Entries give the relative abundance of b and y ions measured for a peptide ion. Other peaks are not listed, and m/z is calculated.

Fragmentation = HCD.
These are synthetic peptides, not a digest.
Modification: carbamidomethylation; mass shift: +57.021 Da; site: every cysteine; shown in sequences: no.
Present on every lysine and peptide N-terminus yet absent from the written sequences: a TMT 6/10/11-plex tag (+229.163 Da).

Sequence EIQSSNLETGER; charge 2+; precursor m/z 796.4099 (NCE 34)
359.21[100.0][b1] 462.23[60.0][y4]
175.12[54.0][y1] 472.30[45.0][b2]
600.36[40.0][b3] 774.42[32.0][b5]
888.46[28.0][b6] 992.46[25.0][y9]
1130.59[25.0][b8] 1233.61[23.0][y11]
1120.52[21.0][y10] 1001.55[17.0][b7]
687.39[16.0][b4] 361.18[10.0][y3]
905.43[10.0][y8] 1417.70[9.0][b11]
591.27[8.0][y5] 818.40[8.0][y7]
704.36[7.0][y6] 1231.64[5.0][b9]
304.16[4.0][y2] 1288.66[3.0][b10]

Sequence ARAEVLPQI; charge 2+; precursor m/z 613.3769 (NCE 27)
547.83[100.0][b8 2+] 357.21[84.0][y3]
869.54[58.0][b6] 483.80[25.0][b7 2+]
435.27[23.0][b6 2+] 756.46[7.0][b5]
470.30[6.0][y4] 260.16[4.0][y2]
329.20[3.0][b4 2+] 378.73[3.0][b5 2+]
657.39[3.0][b4] 1094.65[2.0][b8]
132.10[1.0][y1] 457.31[1.0][b2]

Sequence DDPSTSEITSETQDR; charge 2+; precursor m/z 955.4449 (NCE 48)
460.22[100.0][b2] 345.20[61.0][b1]
175.12[59.0][y1] 519.25[15.0][y4]
961.43[8.0][b7] 290.15[6.0][y2]
644.31[6.0][b4] 832.39[6.0][b6]
557.28[5.0][b3] 745.36[5.0][b5]
418.20[4.0][y3] 475.23[3.0][y8 2+]
648.29[3.0][y5] 735.33[3.0][y6]
949.46[3.0][y8] 836.37[2.0][y7]
1450.67[2.0][y13] 1074.52[1.0][b8]

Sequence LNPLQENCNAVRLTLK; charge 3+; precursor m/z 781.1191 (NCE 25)
943.03[100.0][y14 2+] 1000.05[98.0][y15 2+]
457.30[64.0][b2] 343.25[63.0][b1]
709.41[47.0][y10 2+] 376.28[28.0][y1]
924.54[23.0][b6] 590.41[14.0][y3]
773.93[14.0][y11 2+] 983.54[13.0][b15 2+]
489.36[12.0][y2] 819.93[12.0][b12 2+]
837.96[12.0][y12 2+] 795.49[11.0][b5]
667.43[10.0][b4] 515.35[9.0][y7 2+]
703.49[9.0][y4] 572.37[7.0][y8 2+]
927.00[6.0][b14 2+] 894.50[5.0][y13 2+]
430.30[4.0][y5 2+]

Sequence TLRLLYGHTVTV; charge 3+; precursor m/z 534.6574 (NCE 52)
110.07[100.0][Imm-H] 523.83[27.0][b7 2+]
300.71[19.0][b3 2+] 495.32[11.0][b6 2+]
413.79[10.0][b5 2+] 331.22[8.0][b1]
219.13[7.0][y2] 444.30[6.0][b2]
118.09[4.0][y1] 357.25[4.0][b4 2+]
592.36[2.0][b8 2+] 600.40[2.0][b3]
826.57[2.0][b5] 1046.66[2.0][b7]
713.49[1.0][b4]

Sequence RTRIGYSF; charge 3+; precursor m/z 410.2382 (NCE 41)
166.09[100.0][y1] 407.27[18.0][b5 2+]
322.21[16.0][b3 2+] 253.12[15.0][y2]
487.32[13.0][b2] 378.76[10.0][b4 2+]
386.27[9.0][b1] 488.80[7.0][b6 2+]
193.64[6.0][b1 2+] 813.53[4.0][b5]
244.16[1.0][b2 2+]

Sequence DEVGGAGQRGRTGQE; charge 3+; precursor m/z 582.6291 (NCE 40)
474.24[100.0][b2] 687.35[100.0][b5]
701.35[50.0][y14 2+] 636.82[46.1][y13 2+]
647.31[38.5][y6] 345.20[34.6][b1]
630.33[30.8][b4] 148.06[26.9][y1]
758.39[19.2][b6] 550.29[15.4][b9 2+]
587.29[15.4][y12 2+] 735.88[15.4][b13 2+]
815.41[15.4][b7] 943.47[11.5][b8]

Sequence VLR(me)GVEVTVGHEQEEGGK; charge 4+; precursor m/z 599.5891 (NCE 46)
627.39[100.0][b10 2+] 549.35[86.0][b8 2+]
490.32[64.0][y3] 449.29[55.0][b6 2+]
498.82[32.0][b7 2+] 619.36[31.0][y4]
598.88[27.0][b9 2+] 433.30[20.0][y2]
376.28[19.0][y1] 748.40[18.0][y5]
329.24[14.0][b1] 1097.69[13.0][b8]
442.32[10.0][b2] 897.57[9.0][b6]
1253.78[9.0][b10] 996.64[6.0][b7]
507.30[5.0][b12 3+] 306.72[4.0][b3 2+]
384.77[4.0][b5 2+] 876.46[4.0][y6]
335.23[3.0][b4 2+] 464.28[3.0][b11 3+]
1005.51[3.0][y7] 217.15[2.0][y2 2+]
549.98[2.0][b13 3+] 695.92[2.0][b11 2+]
760.44[2.0][b12 2+] 1196.76[2.0][b9]

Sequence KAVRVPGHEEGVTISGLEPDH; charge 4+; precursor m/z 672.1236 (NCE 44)
156.08[100.0][y1] 368.16[42.0][y3]
540.32[41.0][b11 3+] 478.30[27.0][b9 3+]
521.31[20.0][b10 3+] 271.10[17.0][y2]
809.98[15.0][b11 2+] 435.28[14.0][b8 3+]
652.42[11.0][b8 2+] 583.89[9.0][b7 2+]
457.32[7.0][b4 2+] 716.94[7.0][b9 2+]
573.34[6.0][b12 3+] 781.46[6.0][b10 2+]
587.43[4.0][b1] 754.34[4.0][y7]
859.51[4.0][b12 2+] 294.22[3.0][b1 2+]
379.27[3.0][b3 2+] 389.60[3.0][b7 3+]
506.86[3.0][b5 2+] 667.30[3.0][y6]
497.20[2.0][y4] 607.02[2.0][b13 3+]
910.03[2.0][b13 2+] 305.22[1.0][b4 3+]
555.38[1.0][b6 2+]

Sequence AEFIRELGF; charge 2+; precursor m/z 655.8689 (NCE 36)
577.32[100.0][b3] 690.40[64.7][b4]
430.25[45.9][b2] 881.49[45.9][y7]
1010.53[42.4][y8] 488.28[41.2][b6 2+]
423.76[35.3][b5 2+] 166.09[28.2][y1]
223.11[28.2][y2] 573.33[21.2][b8 2+]
301.21[20.0][b1] 734.42[16.5][y6]
544.82[12.9][b7 2+] 621.34[8.2][y5]
336.19[4.7][y3]

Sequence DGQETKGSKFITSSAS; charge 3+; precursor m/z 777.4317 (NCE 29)
345.20[100.0][b1] 993.55[67.5][y15 2+]
659.32[45.9][b4] 836.49[45.9][y12 2+]
559.32[43.2][b6 2+] 883.51[21.6][b10 2+]
631.34[18.9][b8 2+] 785.96[18.9][y11 2+]
990.57[18.9][b12 2+] 530.28[16.2][b3]
940.05[16.2][b11 2+] 1069.61[13.5][y8]
1213.66[13.5][y10] 402.22[10.8][b2]
587.83[10.8][b7 2+] 760.37[10.8][b5]
809.97[10.8][b9 2+] 901.01[8.1][y13 2+]
1077.60[8.1][b14 2+] 106.05[5.4][y1]
177.09[5.4][y2] 264.12[5.4][y3]
452.20[5.4][y5]

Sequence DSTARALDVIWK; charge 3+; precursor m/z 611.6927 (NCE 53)
376.28[100.0][y1] 530.29[71.0][b8 2+]
345.20[70.0][b1] 533.28[60.0][b3]
562.36[48.0][y2] 380.71[41.0][b5 2+]
432.23[37.0][b2] 604.31[33.0][b4]
416.23[20.0][b6 2+] 1059.56[15.0][b8]
472.77[7.0][b7 2+] 675.44[7.0][y3]
760.42[5.0][b5] 579.82[4.0][b9 2+]
774.51[4.0][y4] 831.45[4.0][b6]
944.54[2.0][b7]

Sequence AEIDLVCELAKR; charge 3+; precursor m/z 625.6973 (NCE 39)
658.36[100.0][b4] 609.37[94.0][y8 2+]
175.12[46.0][y1] 358.75[45.0][y4 2+]
771.45[39.0][b5] 430.25[32.0][b2]
850.99[22.0][b11 2+] 870.51[20.0][b6]
301.21[19.0][b1] 723.42[16.0][y10 2+]
787.94[13.0][y11 2+] 1005.57[13.0][y6]
503.29[11.0][y6 2+] 666.88[11.0][y9 2+]
543.33[9.0][b3] 552.82[9.0][y7 2+]
302.21[7.0][y3 2+] 423.27[7.0][y5 2+]
603.41[6.0][y3] 716.50[6.0][y4]
1159.59[6.0][b8] 1104.64[5.0][y7]
1030.54[3.0][b7] 1217.72[3.0][y8]
1332.75[3.0][y9] 266.69[2.0][y2 2+]
532.38[2.0][y2]